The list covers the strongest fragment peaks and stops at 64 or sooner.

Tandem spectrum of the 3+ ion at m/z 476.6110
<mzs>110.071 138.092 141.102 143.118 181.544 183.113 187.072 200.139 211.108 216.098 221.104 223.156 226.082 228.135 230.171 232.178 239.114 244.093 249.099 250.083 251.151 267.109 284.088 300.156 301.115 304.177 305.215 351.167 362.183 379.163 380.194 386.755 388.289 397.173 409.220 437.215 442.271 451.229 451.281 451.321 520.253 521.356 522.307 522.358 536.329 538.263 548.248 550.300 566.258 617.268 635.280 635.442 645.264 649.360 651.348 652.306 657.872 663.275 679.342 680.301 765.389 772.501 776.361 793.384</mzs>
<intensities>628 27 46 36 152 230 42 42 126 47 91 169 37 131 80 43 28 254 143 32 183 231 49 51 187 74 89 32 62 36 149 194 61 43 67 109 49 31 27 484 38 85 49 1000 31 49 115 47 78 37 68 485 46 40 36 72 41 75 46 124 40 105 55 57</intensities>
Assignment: INEGLEHLAK(tmtpro)
Chance of being right: 99%
PTMs: a TMTpro tag on K10 | Chemical formula: C57[13C]7H107N15[15N]2O19 | Theoretical neutral mass: 1426.8105 Da | Mass error: +0.5 ppm | Backbone bonds with an ion: 8 of 9 | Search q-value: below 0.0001 | Protein: Gamma-soluble NSF attachment protein (Napg, Q9CWZ7) | Location: 6-15 | Neutral mass: 1426.811 Da | Stretches of unproven order: G4-L5
Peak identities: 451.321 [y1]; 522.358 [y2]; 635.442 [y3]; 772.501 [y4]; 386.755 [y4²⁺]; 451.281 [y5²⁺]; 536.329 [y7²⁺]; 657.872 [y9²⁺]; 228.135 [b2]; 793.384 [b7]; 442.271 [y5-H2O²⁺]; 649.360 [y9-NH3²⁺]; 211.108 [b2-NH3]; 397.173 [b4-NH3]; 776.361 [b7-NH3]; 200.139 [a2]; 765.389 [a7]; 187.072 [internal EG]; 216.098 [internal NE-CO]; 223.156 [internal HL-CO]; 226.082 [internal NE-H2O]; 239.114 [internal EH-CO]; 244.093 [internal NE]; 249.099 [internal EH-H2O]; 251.151 [internal HL]; 267.109 [internal EH]; 300.156 [internal EGL]; 301.115 [internal NEG]; 362.183 [internal LEH-H2O]; 380.194 [internal LEH]; 437.215 [internal GLEH]; 451.229 [internal EHLA]; 110.071 [Imm-H]; 305.215 [whole tag]

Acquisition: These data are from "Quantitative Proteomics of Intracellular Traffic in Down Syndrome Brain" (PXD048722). Sample source (organism): Mus musculus. The sample: strain: Ts65Dn x B6C3F1 offspring; material: cerebral cortex synaptic fraction; extract: Triton-insoluble synaptic fraction. Protein digestion was performed with trypsin. Instrument of acquisition: Orbitrap Fusion.